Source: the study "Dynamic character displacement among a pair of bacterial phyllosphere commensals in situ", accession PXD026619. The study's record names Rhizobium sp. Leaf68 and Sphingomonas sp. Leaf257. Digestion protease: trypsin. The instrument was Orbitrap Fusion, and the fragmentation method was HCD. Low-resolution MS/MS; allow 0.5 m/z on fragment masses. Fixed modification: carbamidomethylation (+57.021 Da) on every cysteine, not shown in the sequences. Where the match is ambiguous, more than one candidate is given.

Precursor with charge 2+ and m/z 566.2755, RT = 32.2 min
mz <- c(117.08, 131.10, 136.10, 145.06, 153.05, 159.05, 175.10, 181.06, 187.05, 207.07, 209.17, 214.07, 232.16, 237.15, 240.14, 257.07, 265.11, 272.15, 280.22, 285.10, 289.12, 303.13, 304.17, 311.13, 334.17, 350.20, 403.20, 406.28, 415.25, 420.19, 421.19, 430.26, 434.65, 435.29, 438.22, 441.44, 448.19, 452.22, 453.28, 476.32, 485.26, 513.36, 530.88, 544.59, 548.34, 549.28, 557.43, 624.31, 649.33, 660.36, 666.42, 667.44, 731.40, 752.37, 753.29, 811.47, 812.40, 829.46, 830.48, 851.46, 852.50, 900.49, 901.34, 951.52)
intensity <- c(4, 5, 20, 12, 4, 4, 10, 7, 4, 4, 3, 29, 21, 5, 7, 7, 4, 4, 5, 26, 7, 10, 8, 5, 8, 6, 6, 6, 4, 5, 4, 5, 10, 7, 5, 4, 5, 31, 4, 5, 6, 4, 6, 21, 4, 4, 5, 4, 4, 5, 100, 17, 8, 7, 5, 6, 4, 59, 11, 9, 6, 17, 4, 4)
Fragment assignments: a2 = 117.08 | immonium Y = 136.10 | b2 = 145.06 | y1 = 175.10 | b3-H2O = 214.07 | b3 = 232.16 | y2-NH3 = 272.15 | b4-H2O = 285.10 | y2 = 289.12 | b4 = 303.13 | y6^2+ = 415.25 | y3-NH3 = 435.29 | a5 = 438.22 | b5-H2O = 448.19 | y3 = 452.22 | y3 isotope = 453.28 | y4-NH3 = 548.34 | y5-NH3 = 649.33 | y5 = 666.42 | y5 isotope = 667.44 | y6-H2O = 811.47 | y6 = 829.46 | y6 isotope = 830.48 | y7 = 900.49 | y7 isotope = 901.34
Hits:
- SGSAYTIYNR | high
Modified residues: none
Monoisotopic mass: 1130.5356 Da
Share of listed intensity explained: 65%
Bond coverage: 7 of 9
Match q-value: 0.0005
Precursor neutral mass: 1130.536 Da